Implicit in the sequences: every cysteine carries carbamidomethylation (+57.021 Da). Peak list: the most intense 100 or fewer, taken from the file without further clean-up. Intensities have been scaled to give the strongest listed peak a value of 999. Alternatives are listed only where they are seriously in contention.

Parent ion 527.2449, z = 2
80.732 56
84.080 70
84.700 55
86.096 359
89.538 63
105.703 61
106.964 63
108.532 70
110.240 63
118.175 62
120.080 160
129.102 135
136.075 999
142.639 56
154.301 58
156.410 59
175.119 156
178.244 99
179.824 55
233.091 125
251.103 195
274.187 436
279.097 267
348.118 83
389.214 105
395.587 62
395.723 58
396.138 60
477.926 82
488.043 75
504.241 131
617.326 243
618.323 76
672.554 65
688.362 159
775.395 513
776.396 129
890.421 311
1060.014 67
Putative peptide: YDSALDDVR
Certainty: firm
Mods: none; Elemental formula: C44H68N12O18; Bond coverage: 8 of 8; Neutral mass: 1052.475 Da
Fragment assignments: y1 175.119, y2 274.187, y3 389.214, y4 504.241, y5 617.326, y6 688.362, y7 775.395, y8 890.421, b2 279.097, b3-18 348.118, a2 251.103, imm L/I 86.096, imm Y 136.075, y7 isotope 776.396

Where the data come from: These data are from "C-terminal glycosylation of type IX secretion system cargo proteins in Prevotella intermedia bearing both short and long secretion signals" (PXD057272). The specimen is from Prevotella intermedia ATCC 25611 = DSM 20706. Recorded for this sample: strain: ATCC 25611; medium: brain-heart infusion and tryptic soy broth with hemin, vitamin K and cysteine; time: 24 h growth. Digestion was done with trypsin. The mass spectrometer used for acquisition was Orbitrap Fusion Lumos.